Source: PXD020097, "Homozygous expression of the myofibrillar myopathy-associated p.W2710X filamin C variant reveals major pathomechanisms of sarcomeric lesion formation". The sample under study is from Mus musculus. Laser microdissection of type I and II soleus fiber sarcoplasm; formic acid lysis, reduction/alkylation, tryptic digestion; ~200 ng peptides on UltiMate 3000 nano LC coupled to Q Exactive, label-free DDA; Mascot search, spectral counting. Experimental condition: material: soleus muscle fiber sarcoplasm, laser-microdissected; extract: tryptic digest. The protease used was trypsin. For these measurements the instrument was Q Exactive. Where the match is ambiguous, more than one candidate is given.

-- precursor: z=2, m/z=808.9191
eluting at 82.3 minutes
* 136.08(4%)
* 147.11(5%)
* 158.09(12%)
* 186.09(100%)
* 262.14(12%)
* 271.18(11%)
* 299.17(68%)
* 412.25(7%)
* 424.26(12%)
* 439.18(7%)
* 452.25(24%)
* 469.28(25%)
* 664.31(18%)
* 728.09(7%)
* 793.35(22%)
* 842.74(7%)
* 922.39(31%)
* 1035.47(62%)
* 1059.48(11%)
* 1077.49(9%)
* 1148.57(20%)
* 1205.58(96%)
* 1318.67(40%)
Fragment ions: [(147.11, "y1 +K"), (262.14, "y2 +D"), (664.31, "y5 +MRD"), (793.35, "y6 +E"), (922.39, "y7 +E"), (1035.47, "y8 +L"), (1148.57, "y9 +L"), (1205.58, "y10 +G"), (1318.67, "y11 +L"), (186.09, "b2 +[+57.0215]-AG"), (299.17, "b3 +L"), (412.25, "b4 +L"), (469.28, "b5 +G"), (158.09, "a2"), (271.18, "a3")]
Possible identities:
  [+57.0215]-AGLLGLLEEMRDDK | likely, 75%